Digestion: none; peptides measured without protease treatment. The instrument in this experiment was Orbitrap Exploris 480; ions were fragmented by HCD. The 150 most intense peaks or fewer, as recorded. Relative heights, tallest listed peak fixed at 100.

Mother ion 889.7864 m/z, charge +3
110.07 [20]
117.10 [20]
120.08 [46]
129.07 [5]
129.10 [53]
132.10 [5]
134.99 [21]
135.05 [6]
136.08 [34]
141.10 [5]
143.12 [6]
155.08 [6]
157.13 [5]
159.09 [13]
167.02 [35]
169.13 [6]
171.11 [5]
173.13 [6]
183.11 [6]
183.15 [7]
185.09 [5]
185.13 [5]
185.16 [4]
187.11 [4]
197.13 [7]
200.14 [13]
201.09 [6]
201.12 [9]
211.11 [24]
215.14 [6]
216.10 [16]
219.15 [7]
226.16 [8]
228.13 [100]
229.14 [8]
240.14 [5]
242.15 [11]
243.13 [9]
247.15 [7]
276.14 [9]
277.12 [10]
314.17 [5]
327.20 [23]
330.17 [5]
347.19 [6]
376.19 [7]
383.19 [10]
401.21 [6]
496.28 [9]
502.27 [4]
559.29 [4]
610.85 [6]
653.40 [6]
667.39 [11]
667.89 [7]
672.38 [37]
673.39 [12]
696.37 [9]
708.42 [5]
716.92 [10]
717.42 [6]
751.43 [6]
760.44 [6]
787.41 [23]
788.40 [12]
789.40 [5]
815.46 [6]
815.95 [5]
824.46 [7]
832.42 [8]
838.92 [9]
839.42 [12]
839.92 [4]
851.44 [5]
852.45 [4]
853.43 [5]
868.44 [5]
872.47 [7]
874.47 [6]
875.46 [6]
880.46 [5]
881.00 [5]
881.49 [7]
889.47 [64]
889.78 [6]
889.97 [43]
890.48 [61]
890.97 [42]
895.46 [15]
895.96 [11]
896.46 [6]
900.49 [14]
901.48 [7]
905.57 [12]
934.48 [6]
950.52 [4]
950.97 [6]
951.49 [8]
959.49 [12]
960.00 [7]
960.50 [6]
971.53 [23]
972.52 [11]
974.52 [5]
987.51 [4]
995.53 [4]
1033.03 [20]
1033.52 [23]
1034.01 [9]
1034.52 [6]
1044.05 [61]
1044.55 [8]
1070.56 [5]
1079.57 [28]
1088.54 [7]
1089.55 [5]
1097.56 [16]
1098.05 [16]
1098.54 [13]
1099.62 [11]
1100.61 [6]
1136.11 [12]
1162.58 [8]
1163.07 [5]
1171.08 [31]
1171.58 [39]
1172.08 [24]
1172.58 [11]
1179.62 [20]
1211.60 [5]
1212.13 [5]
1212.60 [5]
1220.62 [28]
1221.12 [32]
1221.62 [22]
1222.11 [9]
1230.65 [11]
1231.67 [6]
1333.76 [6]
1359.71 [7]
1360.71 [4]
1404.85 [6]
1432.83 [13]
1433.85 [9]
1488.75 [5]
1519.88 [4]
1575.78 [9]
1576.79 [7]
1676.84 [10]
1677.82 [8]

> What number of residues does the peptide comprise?
A total of 23 residues.

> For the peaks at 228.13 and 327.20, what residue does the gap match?
gap=99.07; residue=valine (V); residue mass=99.07

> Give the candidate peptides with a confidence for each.
1. VQVFEFQLTSEEMKAIDGLNRNV (prob. 99%)

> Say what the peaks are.
b2 228.13
imm. F 120.08
y20^2 13C 1171.58
y6 672.38
y21^2 13C 1221.12
y20^2 1171.08
y21^2 1220.62
y20^2 13C2 1172.08
b2-NH3 211.11
y18^2 13C 1033.52
y9 971.53
b3 327.20
y7 787.41
y21^2 13C2 1221.62
y18^2 1033.03
b10 1179.62
y19^2 1097.56
y16^2 895.46
y8 900.49
a2 200.14
y6 13C 673.39
y17^2 959.49
y15^2 13C 839.42
y10 1099.62
y16^2 13C 895.96
int QL 242.15
y11 1230.65
y20^2 13C3 1172.58
int FE 277.12
y15 1676.84
int FQ 276.14
y15^2 838.92
y14 1575.78
b10-NH3 1162.58
y12 1359.71
int VF 247.15
y14 13C 1576.79
int VFE 376.19
int VF-CO 219.15
y17^2 13C 960.00
y19-H2O^2 1088.54
int LT-H2O 197.13
int GL-CO 143.12
y17-NH3^2 950.97
y16^2 13C2 896.46
int LT 215.14
y17^2 13C2 960.50
int GL 171.11
int AI-CO 157.13
y21-H2O^2 1211.60
int AI 185.13
y13 1488.75
y4 502.27
y15^2 13C2 839.92
y12 13C 1360.71

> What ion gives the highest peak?
m/z 228.13 is due to b2, that is, the first 2 residues (VQ), charge 1+.

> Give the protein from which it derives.
Aldo-keto reductase family 1 member C1 (AKR1C1, Q04828, Homo sapiens), residues 281 to 303 (shared; other genes: 1).

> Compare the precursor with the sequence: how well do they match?
Expected m/z 889.7864; deviation 0.0 ppm.